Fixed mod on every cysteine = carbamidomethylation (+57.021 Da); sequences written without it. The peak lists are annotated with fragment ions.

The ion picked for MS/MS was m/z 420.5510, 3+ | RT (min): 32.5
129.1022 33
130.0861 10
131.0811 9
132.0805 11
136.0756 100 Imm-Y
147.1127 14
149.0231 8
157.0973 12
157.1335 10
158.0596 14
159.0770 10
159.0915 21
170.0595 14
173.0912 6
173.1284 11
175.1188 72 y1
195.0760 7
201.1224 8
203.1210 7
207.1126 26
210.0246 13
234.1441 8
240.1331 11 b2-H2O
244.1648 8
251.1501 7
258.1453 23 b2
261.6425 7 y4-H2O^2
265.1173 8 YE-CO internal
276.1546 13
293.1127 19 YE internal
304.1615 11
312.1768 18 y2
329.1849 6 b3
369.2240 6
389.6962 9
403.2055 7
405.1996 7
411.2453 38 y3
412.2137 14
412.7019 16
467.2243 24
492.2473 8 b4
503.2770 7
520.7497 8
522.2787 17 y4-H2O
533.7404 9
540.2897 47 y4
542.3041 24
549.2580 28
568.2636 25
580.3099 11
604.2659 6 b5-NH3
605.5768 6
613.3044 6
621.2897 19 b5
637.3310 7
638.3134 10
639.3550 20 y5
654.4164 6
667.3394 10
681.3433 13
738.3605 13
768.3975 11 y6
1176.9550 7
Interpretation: KEAYEVEVHR
Estimated confidence: 99%
PTMs: none
Formula: C55H86N16O18
Mass error: +0.5 ppm
Share of listed intensity explained: 43%
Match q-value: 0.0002
Protein's organism: Homo sapiens
Precursor neutral mass: 1258.631 Da

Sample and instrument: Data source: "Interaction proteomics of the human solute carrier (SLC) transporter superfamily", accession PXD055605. The sample was sourced from Homo sapiens. Sample details: strain: HEK 293 Jump In T-REx; material: cells; genotype: overexpression of strep-HA-tagged SLC15A3; treatment: doxycycline induction; dose: 1 µg/mL doxycycline; time: 24 h induction; medium: high-glucose DMEM with 10% FBS; extract: StrepTactin affinity purification. Enzyme used for proteolysis: trypsin. Mass spectrometer Q Exactive, fragmentation HCD.